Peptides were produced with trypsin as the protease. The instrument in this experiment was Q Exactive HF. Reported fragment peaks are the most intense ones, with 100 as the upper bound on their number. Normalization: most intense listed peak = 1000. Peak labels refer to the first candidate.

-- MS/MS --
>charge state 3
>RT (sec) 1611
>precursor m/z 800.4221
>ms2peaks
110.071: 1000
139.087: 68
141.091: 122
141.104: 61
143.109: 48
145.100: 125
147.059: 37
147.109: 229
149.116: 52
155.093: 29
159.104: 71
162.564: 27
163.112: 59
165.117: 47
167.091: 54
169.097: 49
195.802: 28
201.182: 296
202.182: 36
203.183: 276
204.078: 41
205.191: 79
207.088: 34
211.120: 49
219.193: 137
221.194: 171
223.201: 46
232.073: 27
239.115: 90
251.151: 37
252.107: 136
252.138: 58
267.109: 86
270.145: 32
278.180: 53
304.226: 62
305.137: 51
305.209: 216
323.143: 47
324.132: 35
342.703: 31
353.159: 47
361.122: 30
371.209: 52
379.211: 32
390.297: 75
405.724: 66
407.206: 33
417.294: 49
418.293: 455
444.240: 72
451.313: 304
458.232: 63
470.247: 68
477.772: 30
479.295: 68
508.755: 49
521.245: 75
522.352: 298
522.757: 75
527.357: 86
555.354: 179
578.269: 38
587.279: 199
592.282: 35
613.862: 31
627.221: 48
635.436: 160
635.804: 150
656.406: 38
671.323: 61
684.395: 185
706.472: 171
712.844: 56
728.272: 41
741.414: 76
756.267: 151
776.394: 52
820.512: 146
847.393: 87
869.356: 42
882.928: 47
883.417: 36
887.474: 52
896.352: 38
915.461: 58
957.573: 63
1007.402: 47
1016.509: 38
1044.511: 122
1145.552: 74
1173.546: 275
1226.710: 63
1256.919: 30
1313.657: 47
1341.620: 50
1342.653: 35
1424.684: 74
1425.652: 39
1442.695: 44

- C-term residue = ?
  K, that is, lysine.

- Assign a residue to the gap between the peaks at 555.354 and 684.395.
  Peak-to-peak difference 129.041; matches glutamate (E), residue mass 129.043.

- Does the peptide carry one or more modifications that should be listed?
  Yes. On the peptide: an iTRAQ 8-plex tag on the N-terminus, propionamide on C5 and an iTRAQ 8-plex tag on K16.

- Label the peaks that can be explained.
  {"451.31": "y1 +K(itraq8)", "522.35": "y2 +A", "635.44": "y3 +L", "706.47": "y4 +A", "820.51": "y5 +N", "957.57": "y6 +H", "479.30": "y6^2", "1226.71": "y9 +PAT", "613.86": "y9^2", "418.29": "b1 +(itraq8)-I", "555.35": "b2 +H", "278.18": "b2^2", "684.40": "b3 +E", "342.70": "b3^2", "741.41": "b4 +G", "371.21": "b4^2", "915.46": "b5 +C(pam)", "458.23": "b5^2", "1044.51": "b6 +E", "522.76": "b6^2", "1173.55": "b7 +E", "587.28": "b7^2", "635.80": "b8^2 +P", "1341.62": "b9 +A", "671.32": "b9^2", "1442.70": "b10 +T", "847.39": "b12^2 +HN", "882.93": "b13^2 +A", "578.27": "b7-H2O^2", "1424.68": "b10-H2O", "712.84": "b10-H2O^2", "390.30": "a1", "527.36": "a2", "656.41": "a3", "1016.51": "a6", "1145.55": "a7", "169.10": "int(PA)", "204.08": "int(GC(pam)-CO)", "232.07": "int(GC(pam))", "252.11": "int(HN)", "267.11": "int(HE)", "270.15": "int(PAT)", "323.14": "int(HNA)", "521.25": "int(PATHN)", "592.28": "int(PATHNA)", "110.07": "Imm-H", "305.21": "whole tag"}

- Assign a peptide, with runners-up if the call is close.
  (itraq8)-IHEGC(pam)EEPATHNALAK(itraq8) (very likely)

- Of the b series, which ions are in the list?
  b1, b2, b3, b4, b5, b6, b7, b8, b9, b10, b12 and b13.

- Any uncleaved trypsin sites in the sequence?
  Zero missed sites.